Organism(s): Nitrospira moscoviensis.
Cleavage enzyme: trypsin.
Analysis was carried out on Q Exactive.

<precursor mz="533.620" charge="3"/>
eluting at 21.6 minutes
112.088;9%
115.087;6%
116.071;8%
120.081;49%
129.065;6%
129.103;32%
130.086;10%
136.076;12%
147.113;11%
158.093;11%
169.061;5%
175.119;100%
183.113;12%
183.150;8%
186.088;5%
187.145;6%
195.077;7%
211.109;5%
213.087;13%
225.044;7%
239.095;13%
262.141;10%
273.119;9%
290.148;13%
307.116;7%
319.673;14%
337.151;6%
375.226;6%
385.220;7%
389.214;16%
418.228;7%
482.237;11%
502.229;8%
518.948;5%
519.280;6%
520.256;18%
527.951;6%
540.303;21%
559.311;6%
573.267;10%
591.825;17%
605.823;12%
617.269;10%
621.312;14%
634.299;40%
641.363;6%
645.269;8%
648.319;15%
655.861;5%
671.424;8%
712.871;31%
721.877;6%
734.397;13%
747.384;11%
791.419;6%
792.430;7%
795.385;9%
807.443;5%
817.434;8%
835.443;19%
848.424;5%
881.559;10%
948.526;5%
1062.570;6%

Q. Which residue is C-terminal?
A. That is arginine (R).

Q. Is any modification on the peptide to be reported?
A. Yes, as follows: cyclisation to pyroglutamate on the N-terminus.

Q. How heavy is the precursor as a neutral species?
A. By the relation M = (m/z − 1.00728) × 3, M is 1597.838 Da.

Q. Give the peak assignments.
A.
175.119	y1+ +R
290.148	y2+ +D
389.214	y3+ +V
520.256	y4+ +M
634.299	y5+ +N
747.384	y6+ +I
848.424	y7+ +T
559.311	y9++ +RL
211.109	b2+ +(-17.03)-QV
482.237	b4+ +RD
319.673	b5++ +R
540.303	b9++
605.823	b10++ +M
712.871	b12++ +VD
158.093	y1-NH3+
273.119	y2-NH3+
617.269	y5-NH3+
621.312	b5-NH3+
734.397	b6-NH3+
835.443	b7-NH3+
418.228	b7-NH3++
948.526	b8-NH3+
1062.570	b9-NH3+
183.113	a2+
385.220	int DRL
112.088	imm(R-NH3)

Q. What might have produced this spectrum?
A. (-17.03)-QVRDRLTINMVDR (prob. 0.99)

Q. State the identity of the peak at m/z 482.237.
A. Ion: b4+. m/z: 482.237. Corresponds to the first 4 residues (QVRD), charge 1+.

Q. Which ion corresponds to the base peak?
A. That's y1+ at m/z 175.119, in other words the last residue (R), charge 1+.

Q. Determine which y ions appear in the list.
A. y1, y2, y3, y4, y5, y6, y7 and y9.